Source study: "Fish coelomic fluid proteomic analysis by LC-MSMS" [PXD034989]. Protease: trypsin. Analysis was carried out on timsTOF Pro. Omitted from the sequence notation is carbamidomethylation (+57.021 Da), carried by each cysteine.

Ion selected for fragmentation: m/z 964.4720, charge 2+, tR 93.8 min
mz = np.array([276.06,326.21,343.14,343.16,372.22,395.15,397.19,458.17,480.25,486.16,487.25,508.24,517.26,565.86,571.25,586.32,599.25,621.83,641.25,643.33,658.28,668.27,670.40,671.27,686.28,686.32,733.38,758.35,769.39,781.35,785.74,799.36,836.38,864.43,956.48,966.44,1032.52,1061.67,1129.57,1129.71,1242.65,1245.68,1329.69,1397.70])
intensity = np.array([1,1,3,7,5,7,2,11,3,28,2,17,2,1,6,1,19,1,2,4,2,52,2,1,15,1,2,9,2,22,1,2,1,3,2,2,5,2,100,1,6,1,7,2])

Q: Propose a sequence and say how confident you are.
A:
#1 [-17.0265]-QVDCLSLPPAMFVDPQK 99%

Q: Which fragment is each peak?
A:
372.22	y3
487.25	y4
586.32	y5
733.38	y6
864.43	y7
1032.52	y9
1129.57	y10
1242.65	y11
621.83	y11²⁺
1329.69	y12
486.16	b4
599.25	b5
686.28	b6
799.36	b7
508.24	y9-NH3²⁺
668.27	b6-H2O
781.35	b7-H2O
458.17	a4
571.25	a5
658.28	a6
276.06	int. DC
397.19	int. PPAM
643.33	int. PPAMFV

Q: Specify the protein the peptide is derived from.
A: Uncharacterized LOC115187681 (LOC115187792, A0A674BUQ0, Salmo trutta), residues 170 to 186.

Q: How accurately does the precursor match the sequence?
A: Calculated m/z 964.4683 implies an error of +3.9 ppm.